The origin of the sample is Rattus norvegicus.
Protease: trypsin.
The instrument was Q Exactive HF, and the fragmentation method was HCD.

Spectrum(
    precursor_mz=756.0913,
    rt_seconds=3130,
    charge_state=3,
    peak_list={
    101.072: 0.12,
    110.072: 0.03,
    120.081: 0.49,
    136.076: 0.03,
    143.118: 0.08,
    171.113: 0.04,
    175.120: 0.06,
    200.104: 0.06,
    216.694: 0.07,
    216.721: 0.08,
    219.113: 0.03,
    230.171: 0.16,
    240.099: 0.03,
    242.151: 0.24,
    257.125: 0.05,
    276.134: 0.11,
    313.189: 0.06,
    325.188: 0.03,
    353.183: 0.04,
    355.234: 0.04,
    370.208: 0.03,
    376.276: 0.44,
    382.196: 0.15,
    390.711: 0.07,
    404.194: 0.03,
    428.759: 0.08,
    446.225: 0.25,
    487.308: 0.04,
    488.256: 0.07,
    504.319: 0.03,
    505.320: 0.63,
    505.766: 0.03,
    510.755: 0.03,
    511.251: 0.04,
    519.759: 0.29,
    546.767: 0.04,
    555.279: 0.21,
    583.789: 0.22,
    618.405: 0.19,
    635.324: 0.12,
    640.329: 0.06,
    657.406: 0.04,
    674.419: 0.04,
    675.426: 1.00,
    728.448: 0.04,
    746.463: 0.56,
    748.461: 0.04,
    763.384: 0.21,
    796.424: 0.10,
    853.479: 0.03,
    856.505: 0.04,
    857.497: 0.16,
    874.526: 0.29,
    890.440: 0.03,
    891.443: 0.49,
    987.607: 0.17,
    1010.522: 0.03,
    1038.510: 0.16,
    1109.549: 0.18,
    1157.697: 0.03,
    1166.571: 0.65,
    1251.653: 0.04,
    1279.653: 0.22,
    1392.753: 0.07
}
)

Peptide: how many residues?
Number of residues: 16.

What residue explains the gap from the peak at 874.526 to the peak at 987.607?
gap=113.081; residue=leucine or isoleucine (L/I); residue mass=113.084

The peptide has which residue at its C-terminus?
Lysine, written K.

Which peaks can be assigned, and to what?
| m/z | ion |
|---|---|
| 376.28 | y(1) |
| 505.32 | y(2) |
| 618.41 | y(3) |
| 675.43 | y(4) |
| 746.46 | y(5) |
| 874.53 | y(6) |
| 987.61 | y(7) |
| 488.26 | b(2) |
| 635.32 | b(3) |
| 763.38 | b(4) |
| 891.44 | b(5) |
| 1038.51 | b(6) |
| 1109.55 | b(7) |
| 1166.57 | b(8) |
| 1279.65 | b(9) |
| 487.31 | y(2)-H2O |
| 728.45 | y(5)-H2O |
| 856.51 | y(6)-H2O |
| 857.50 | y(6)-NH3 |
| 428.76 | y(6)-H2O++ |
| 1010.52 | a(6) |
| 1251.65 | a(9) |
| 143.12 | int GI-CO |
| 171.11 | int GI |
| 200.10 | int QA |
| 219.11 | int FA |
| 242.15 | int LQ |
| 257.13 | int QQ |
| 276.13 | int FQ |
| 313.19 | int LQA |
| 355.23 | int ILQ |
| 370.21 | int LQAG |
| 404.19 | int FQQ |
| 101.07 | immonium Q |
| 120.08 | immonium F |
| 230.17 | whole tag |

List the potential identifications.
(tmt)-EEFQQFAGILQAGIEK(tmt)
P(correct): 99%

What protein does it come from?
Quinone oxidoreductase (Cryz, Q6AYT0), residues 277 to 292.

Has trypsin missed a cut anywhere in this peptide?
No missed sites.

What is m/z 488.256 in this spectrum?
The signal at m/z 488.256 is annotated b(2): the first 2 residues (EE), charge 1+.